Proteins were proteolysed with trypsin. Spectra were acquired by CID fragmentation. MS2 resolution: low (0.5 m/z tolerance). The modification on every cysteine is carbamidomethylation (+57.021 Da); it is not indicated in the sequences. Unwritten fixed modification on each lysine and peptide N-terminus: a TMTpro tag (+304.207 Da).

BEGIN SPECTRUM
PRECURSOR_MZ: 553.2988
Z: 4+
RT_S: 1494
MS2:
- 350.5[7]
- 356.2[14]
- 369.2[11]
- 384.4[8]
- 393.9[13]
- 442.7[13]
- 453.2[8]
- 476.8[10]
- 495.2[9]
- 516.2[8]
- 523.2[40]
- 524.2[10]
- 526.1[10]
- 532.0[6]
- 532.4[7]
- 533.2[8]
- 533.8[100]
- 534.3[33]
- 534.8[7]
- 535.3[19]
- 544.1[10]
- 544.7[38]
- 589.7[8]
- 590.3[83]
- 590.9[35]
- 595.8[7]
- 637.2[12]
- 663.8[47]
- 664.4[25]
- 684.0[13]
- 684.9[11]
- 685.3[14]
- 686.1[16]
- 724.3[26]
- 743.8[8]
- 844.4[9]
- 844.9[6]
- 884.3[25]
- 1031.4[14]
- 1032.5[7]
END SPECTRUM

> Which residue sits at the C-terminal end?
R = arginine.

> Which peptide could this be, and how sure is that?
KTNNIFCSNPNHR (confidence 0.99)

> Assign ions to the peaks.
369.2 b1++ | 442.7 y7++ | 476.8 b3++ | 516.2 y8++ | 523.2 y4 | 524.2 y4 M+1 | 533.8 b4++ | 590.3 b5++ | 637.2 y5 | 663.8 b6++ | 724.3 y6 | 743.8 b7++ | 844.4 b9++ | 884.3 y7 | 1031.4 y8 | 1032.5 y8 M+1

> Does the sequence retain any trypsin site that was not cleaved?
Yes, 1; the enzyme did not cut after K1.

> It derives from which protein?
Protein PML (PML, P29590), residues 183 to 195.

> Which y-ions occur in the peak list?
y4, y5, y6, y7 and y8.